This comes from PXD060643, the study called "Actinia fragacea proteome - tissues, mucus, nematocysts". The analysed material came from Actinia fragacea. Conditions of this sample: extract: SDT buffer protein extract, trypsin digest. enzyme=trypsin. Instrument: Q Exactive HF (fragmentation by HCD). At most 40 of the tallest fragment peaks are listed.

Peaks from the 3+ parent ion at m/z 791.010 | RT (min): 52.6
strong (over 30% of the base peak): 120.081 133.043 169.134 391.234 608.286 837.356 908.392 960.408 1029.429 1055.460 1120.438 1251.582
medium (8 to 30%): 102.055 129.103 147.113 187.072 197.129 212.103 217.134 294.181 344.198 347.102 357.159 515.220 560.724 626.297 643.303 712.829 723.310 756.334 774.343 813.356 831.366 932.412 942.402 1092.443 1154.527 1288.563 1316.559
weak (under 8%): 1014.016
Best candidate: ELREDMGEC(cam)PVFANDGC(cam)PFK
Assignment confidence: 99%
Other contenders: nothing close
Theoretical neutral mass: 2370.0079 Da; Order not fixed by the main ion series: E1-D5, G16-C17
Annotated peaks:
a1 102.055
immonium F 120.081
y1-H2O 129.103
immonium C(cam) 133.043
y1 147.113
int. PV-CO 169.134
int. GE 187.072
int. PV 197.129
y2 294.181
int. PVF 344.198
int. GEC(cam) 347.102
int. C(cam)PV 357.159
y3 391.234
b9(2+) 560.724
y5 608.286
y11(2+) 626.297
b5 643.303
y6 723.310
b6-H2O 756.334
b6 774.343
b7-H2O 813.356
b7 831.366
y7 837.356
y8 908.392
a8 932.412
b8-H2O 942.402
b8 960.408
y9 1055.460
a9 1092.443
b9 1120.438
y10 1154.527
y11 1251.582
a11 1288.563
b11 1316.559